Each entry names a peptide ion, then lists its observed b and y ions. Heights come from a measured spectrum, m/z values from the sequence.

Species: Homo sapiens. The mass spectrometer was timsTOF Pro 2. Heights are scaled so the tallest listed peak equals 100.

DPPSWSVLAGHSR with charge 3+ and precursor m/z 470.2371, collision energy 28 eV
[456.231 100.0] "y4"
[527.268 95.9] "y5"
[826.453 67.3] "y8"
[264.138 46.9] "y5^2"
[640.353 46.9] "y6"

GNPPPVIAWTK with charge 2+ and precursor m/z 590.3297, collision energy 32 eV
[814.482 100.0] "y7"
[505.277 64.8] "y4"
[911.535 62.1] "y8"
[434.240 35.2] "y3"
[1008.588 33.8] "y9"
[248.160 26.2] "y2"
[618.361 16.6] "y5"
[717.429 8.3] "y6"

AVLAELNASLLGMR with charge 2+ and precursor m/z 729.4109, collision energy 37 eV
[676.381 100.0] "y6"
[711.404 89.2] "b7"
[284.197 81.5] "b3"
[597.361 81.5] "b6"
[982.557 76.9] "b10"
[355.234 75.4] "b4"
[363.181 75.4] "y3"
[476.265 67.7] "y4"
[1174.625 67.7] "y11"
[484.277 64.6] "b5"
[1103.588 64.6] "y10"
[861.461 58.4] "y8"
[974.545 43.1] "y9"
[747.418 40.0] "y7"
[1287.709 30.8] "y12"
[589.349 20.0] "y5"
[869.473 15.4] "b9"

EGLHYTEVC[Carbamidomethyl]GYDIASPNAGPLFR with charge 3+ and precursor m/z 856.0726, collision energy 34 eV
[479.759 100.0] "y9^2"
[712.793 79.0] "b12^2"
[436.243 70.5] "y8^2"
[871.478 68.4] "y8"
[1142.632 68.4] "y11"
[848.370 63.1] "b15^2"
[929.436 63.1] "b8"
[515.277 58.9] "y10^2"
[958.510 53.7] "y9"
[545.237 49.5] "b9^2"
[655.280 46.3] "b11^2"
[600.278 43.2] "b5"
[1029.548 42.1] "y10"
[769.335 33.7] "b13^2"
[589.346 31.6] "y5"
[573.748 29.5] "b10^2"
[532.324 26.3] "y4"
[1089.467 25.3] "b9"
[1608.700 24.2] "b14"
[660.383 23.2] "y6"
[804.854 23.2] "b14^2"
[830.368 23.2] "b7"
[701.325 22.1] "b6"
[1424.579 11.6] "b12"
[774.426 10.5] "y7"
[1309.552 10.5] "b11"

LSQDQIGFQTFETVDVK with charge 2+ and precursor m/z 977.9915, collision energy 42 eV
[685.352 100.0] "b6"
[246.181 90.6] "y2"
[572.267 64.1] "b5"
[837.435 62.5] "y7"
[1066.542 57.8] "y9"
[1511.774 57.8] "y13"
[690.367 56.2] "y6"
[329.182 42.2] "b3"
[1270.631 40.6] "y11"
[742.373 39.1] "b7"
[1213.610 37.5] "y10"
[460.277 32.8] "y4"
[561.324 15.6] "y5"
[938.483 15.6] "y8"

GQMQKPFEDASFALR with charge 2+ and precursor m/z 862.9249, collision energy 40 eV
[1152.568 100.0] "y10"
[175.119 45.9] "y1"
[664.378 36.5] "y6"
[908.447 35.9] "y8"
[1061.472 31.8] "b9"
[359.240 30.6] "y3"
[506.309 28.8] "y4"
[779.405 26.5] "y7"
[317.128 24.7] "b3"
[1055.516 24.1] "y9"
[593.341 16.5] "y5"
[1408.722 14.7] "y12"
[445.186 11.8] "b4"
[817.403 7.6] "b7"
[573.281 5.9] "b5"
[670.334 5.9] "b6"
[946.445 5.9] "b8"
[1280.663 5.9] "y11"

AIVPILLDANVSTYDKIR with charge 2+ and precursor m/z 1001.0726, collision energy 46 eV
[694.388 100.0] "y5"
[1119.677 89.3] "b11"
[835.529 78.5] "b8"
[416.298 64.5] "y3"
[607.418 52.7] "b6"
[494.334 49.5] "b5"
[882.468 44.1] "y7"
[1281.643 37.6] "y11"
[381.250 34.4] "b4"
[1394.727 34.4] "y12"
[531.325 31.2] "y4"
[1507.812 30.1] "y13"
[906.566 26.9] "b9"
[795.436 25.8] "y6"
[981.536 25.8] "y8"
[284.197 23.7] "b3"
[720.502 22.6] "b7"
[1166.616 22.6] "y10"
[288.203 16.1] "y2"
[1020.609 11.8] "b10"
[1095.579 11.8] "y9"

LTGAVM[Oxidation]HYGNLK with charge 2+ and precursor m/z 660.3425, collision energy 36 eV
[731.383 100.0] "y6"
[1060.488 95.3] "b10"
[431.261 85.9] "y4"
[442.266 84.4] "b5"
[878.419 65.6] "y7"
[1105.546 40.6] "y10"
[889.424 34.4] "b8"
[1048.524 34.4] "y9"
[594.325 31.2] "y5"
[343.198 20.3] "b4"